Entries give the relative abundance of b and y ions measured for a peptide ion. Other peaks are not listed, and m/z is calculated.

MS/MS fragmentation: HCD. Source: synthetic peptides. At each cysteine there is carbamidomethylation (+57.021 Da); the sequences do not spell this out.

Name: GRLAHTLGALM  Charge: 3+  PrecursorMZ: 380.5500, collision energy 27
150.058;48 [y(1)],263.142;2 [y(2)],268.159;10 [b(5)++],318.682;20 [b(6)++],375.224;7 [b(7)++],
398.251;2 [b(4)],403.735;100 [b(8)++],439.254;62 [b(9)++],495.796;4 [b(10)++],535.310;8 [b(5)],
636.358;6 [b(6)],806.463;3 [b(8)],877.500;14 [b(9)]

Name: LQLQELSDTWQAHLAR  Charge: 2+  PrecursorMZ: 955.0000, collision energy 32
175.119;13 [y(1)],242.150;100 [b(2)],246.156;14 [y(2)],355.234;20 [b(3)],359.240;13 [y(3)],
483.293;4 [b(4)],496.299;19 [y(4)],567.336;19 [y(5)],612.335;10 [b(5)],695.395;15 [y(6)],
713.857;3 [y(12)++],725.419;3 [b(6)],777.887;2 [y(13)++],834.429;8 [y(14)++],881.474;16 [y(7)],
982.522;30 [y(8)],1028.526;2 [b(9)],1097.549;22 [y(9)],1184.581;61 [y(10)],1297.665;37 [y(11)],
1426.707;29 [y(12)],1554.766;16 [y(13)],1667.850;18 [y(14)]

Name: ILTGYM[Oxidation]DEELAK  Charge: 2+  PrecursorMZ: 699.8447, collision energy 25
147.113;8 [y(1)],218.150;6 [y(2)],227.175;45 [b(2)],328.223;13 [b(3)],331.234;3 [y(3)],
460.277;3 [y(4)],507.726;11 [y(8)++],536.237;5 [y(9)++],548.308;2 [b(5)],586.761;100 [y(10)++],
589.319;5 [y(5)],643.303;23 [y(11)++],704.346;7 [y(6)],810.370;3 [b(7)],851.382;15 [y(7)],
1014.445;10 [y(8)],1071.466;26 [y(9)],1172.514;63 [y(10)],1285.598;5 [y(11)]

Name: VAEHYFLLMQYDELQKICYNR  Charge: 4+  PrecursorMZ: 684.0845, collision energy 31
171.113;6 [b(2)],175.119;11 [y(1)],219.111;3 [b(4)++],289.162;5 [y(2)],374.177;3 [b(6)++],
427.221;9 [y(6)++],430.719;3 [b(7)++],437.214;8 [b(4)],452.225;9 [y(3)],487.261;8 [b(8)++],
491.250;4 [y(7)++],547.792;17 [y(8)++],552.781;4 [b(9)++],587.608;4 [y(13)+++],600.278;14 [b(5)],
612.256;33 [y(4)],669.827;58 [y(10)++],670.333;41 [b(16)+++],725.340;34 [y(5)],747.346;40 [b(6)],
751.359;100 [y(11)++],761.371;16 [b(18)+++],815.388;55 [y(12)++],853.435;31 [y(6)],860.430;85 [b(7)],
880.908;42 [y(13)++],937.450;6 [y(14)++],973.514;59 [b(8)],981.493;21 [y(7)],1094.578;6 [y(8)],
1104.555;11 [b(9)],1223.620;5 [y(9)],1338.647;4 [y(10)],1501.710;4 [y(11)]

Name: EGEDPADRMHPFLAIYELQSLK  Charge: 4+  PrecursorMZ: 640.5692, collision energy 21
147.113;19 [y(1)],294.689;10 [y(5)++],347.229;18 [y(3)],359.211;13 [y(6)++],440.742;92 [y(7)++],
475.287;35 [y(4)],497.284;12 [y(8)++],522.905;11 [b(14)+++],588.372;67 [y(5)],710.379;17 [y(18)+++],
717.414;100 [y(6)],738.349;12 [b(19)+++],783.854;61 [b(14)++],840.396;64 [b(15)++],880.477;75 [y(7)],
921.928;18 [b(16)++],986.449;17 [b(17)++]